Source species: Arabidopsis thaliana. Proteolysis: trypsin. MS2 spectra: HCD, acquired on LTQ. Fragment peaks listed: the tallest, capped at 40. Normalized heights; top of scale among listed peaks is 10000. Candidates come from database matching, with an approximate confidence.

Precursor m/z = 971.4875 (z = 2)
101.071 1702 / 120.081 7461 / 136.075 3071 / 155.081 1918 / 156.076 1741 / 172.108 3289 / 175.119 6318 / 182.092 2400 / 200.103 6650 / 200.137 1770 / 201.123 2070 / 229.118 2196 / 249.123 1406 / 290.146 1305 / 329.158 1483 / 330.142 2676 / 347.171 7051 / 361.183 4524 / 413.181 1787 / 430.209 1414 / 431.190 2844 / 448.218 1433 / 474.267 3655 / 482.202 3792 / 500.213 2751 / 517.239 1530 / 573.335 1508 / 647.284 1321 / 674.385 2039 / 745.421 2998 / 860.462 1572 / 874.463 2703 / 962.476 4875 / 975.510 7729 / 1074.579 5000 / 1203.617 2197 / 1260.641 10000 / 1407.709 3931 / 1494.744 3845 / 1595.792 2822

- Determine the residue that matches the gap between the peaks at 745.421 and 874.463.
  Taking the difference yields 129.042, in agreement with glutamate (E), residue mass 129.043.

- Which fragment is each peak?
  175.119 y(1); 290.146 y(2); 361.183 y(3); 474.267 y(4); 573.335 y(5); 674.385 y(6); 745.421 y(7); 874.463 y(8); 975.510 y(9); 1074.579 y(10); 1203.617 y(11); 1260.641 y(12); 1407.709 y(13); 1494.744 y(14); 1595.792 y(15); 200.103 b(2); 347.171 b(3); 448.218 b(4); 182.092 b(2)-H2O; 329.158 b(3)-H2O; 330.142 b(3)-NH3; 430.209 b(4)-H2O; 431.190 b(4)-NH3; 517.239 b(5)-H2O; 101.071 a(1); 172.108 a(2); 962.476 precursor-H2O^2; 201.123 int(VT); 229.118 int(EV); 249.123 int(FT); 120.081 imm(F)

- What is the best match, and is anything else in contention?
  QAFTSFGEVTEATVIADR - 0.90

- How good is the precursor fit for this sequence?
  The deviation from the calculated m/z of 971.4813 is +6.4 ppm.

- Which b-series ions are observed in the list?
  b2, b3 and b4.

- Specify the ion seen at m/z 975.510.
  That's y(9) at m/z 975.510, in other words the last 9 residues (TEATVIADR), charge 1+.

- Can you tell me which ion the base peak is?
  m/z 1260.641 corresponds to y(12), i.e. the last 12 residues (GEVTEATVIADR), charge 1+.